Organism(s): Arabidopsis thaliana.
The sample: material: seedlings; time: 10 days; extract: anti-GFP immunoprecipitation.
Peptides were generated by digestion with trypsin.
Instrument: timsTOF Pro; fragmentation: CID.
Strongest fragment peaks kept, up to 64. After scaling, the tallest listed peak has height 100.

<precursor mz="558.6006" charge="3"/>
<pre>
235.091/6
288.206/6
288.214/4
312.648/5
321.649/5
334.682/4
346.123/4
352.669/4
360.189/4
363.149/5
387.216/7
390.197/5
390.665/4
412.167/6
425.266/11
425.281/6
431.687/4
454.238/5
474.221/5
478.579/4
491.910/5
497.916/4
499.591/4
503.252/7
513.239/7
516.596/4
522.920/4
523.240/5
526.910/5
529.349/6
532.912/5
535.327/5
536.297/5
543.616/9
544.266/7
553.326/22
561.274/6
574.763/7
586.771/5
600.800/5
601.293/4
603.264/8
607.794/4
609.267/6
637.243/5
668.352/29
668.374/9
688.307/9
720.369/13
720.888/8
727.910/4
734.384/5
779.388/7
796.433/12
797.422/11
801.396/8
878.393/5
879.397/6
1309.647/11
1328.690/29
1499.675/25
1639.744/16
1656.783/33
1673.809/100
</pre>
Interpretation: [+57.0215]-C[+57.0215]QKEFQQDQHLR (confidence 70%)
Precursor neutral mass: 1672.780 Da
What each peak is:
<pre>
235.091/6 = ?
288.206/6 = y2+
288.214/4 = ?
312.648/5 = ?
321.649/5 = ?
334.682/4 = y5++
346.123/4 = b2+
352.669/4 = ?
360.189/4 = ?
363.149/5 = ?
387.216/7 = ?
390.197/5 = y6-NH3++
390.665/4 = ?
412.167/6 = ?
425.266/11 = y3+
425.281/6 = ?
431.687/4 = ?
454.238/5 = ?
474.221/5 = b3+
478.579/4 = ?
491.910/5 = ?
497.916/4 = ?
499.591/4 = ?
503.252/7 = ?
513.239/7 = ?
516.596/4 = ?
522.920/4 = ?
523.240/5 = ?
526.910/5 = ?
529.349/6 = ?
532.912/5 = ?
535.327/5 = ?
536.297/5 = y4-NH3+
543.616/9 = ?
544.266/7 = ?
553.326/22 = y4+
561.274/6 = ?
574.763/7 = ?
586.771/5 = ?
600.800/5 = y9++
601.293/4 = ?
603.264/8 = b4+
607.794/4 = ?
609.267/6 = ?
637.243/5 = ?
668.352/29 = y5+
668.374/9 = ?
688.307/9 = ?
720.369/13 = y11-NH3++
720.888/8 = ?
727.910/4 = ?
734.384/5 = ?
779.388/7 = y6-NH3+
796.433/12 = ?
797.422/11 = ?
801.396/8 = ?
878.393/5 = b6+
879.397/6 = ?
1309.647/11 = ?
1328.690/29 = y10+
1499.675/25 = b11+
1639.744/16 = ?
1656.783/33 = ?
1673.809/100 = precursor+
</pre>